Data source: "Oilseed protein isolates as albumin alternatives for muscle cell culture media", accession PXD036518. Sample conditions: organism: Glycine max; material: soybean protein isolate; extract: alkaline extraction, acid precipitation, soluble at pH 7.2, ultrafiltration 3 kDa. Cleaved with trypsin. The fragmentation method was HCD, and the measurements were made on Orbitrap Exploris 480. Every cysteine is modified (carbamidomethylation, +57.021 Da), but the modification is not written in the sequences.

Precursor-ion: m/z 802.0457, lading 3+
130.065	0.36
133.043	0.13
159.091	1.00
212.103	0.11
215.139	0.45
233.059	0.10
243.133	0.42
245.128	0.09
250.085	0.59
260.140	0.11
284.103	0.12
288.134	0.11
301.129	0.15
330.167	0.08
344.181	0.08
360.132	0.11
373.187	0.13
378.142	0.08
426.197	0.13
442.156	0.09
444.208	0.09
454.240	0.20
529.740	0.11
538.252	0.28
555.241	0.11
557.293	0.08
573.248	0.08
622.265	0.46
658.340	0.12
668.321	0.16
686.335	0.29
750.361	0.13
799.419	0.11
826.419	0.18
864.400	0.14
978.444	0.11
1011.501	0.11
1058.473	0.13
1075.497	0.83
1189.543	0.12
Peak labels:
m/z 133.04: imm(C(cam))
m/z 159.09: imm(W)
m/z 212.10: int. NP
m/z 215.14: a2
m/z 243.13: b2
m/z 245.13: int. PF
m/z 250.09: y2
m/z 260.14: int. TW-28
m/z 288.13: int. TW
m/z 301.13: int. WN
m/z 330.17: b3
m/z 344.18: int. IET
m/z 360.13: y3-18
m/z 373.19: int. PFQ
m/z 378.14: y3
m/z 454.24: int. PNNK
m/z 529.74: y9-17^2
m/z 538.25: y9^2
m/z 555.24: b6-18
m/z 573.25: b6
m/z 622.27: y5
m/z 658.34: a7
m/z 668.32: b7-18
m/z 686.34: b7
m/z 750.36: y6
m/z 799.42: b8
m/z 864.40: y7
m/z 978.44: y8
m/z 1011.50: b10-18
m/z 1058.47: y9-17
m/z 1075.50: y9
m/z 1189.54: y10
Rank 1: IESEGGLIETWNPNNKPFQCA
Certainty: high
PTMs: only the fixed ones; Calculated mass: 2403.1165 Da; Bonds covered: 13 of 20; From protein: Glycinin G1 (GY1, P04776); Residues: 45-65; Taxon: Glycine max; Precursor neutral mass: 2403.115 Da; Specificity: one end was not made by the enzyme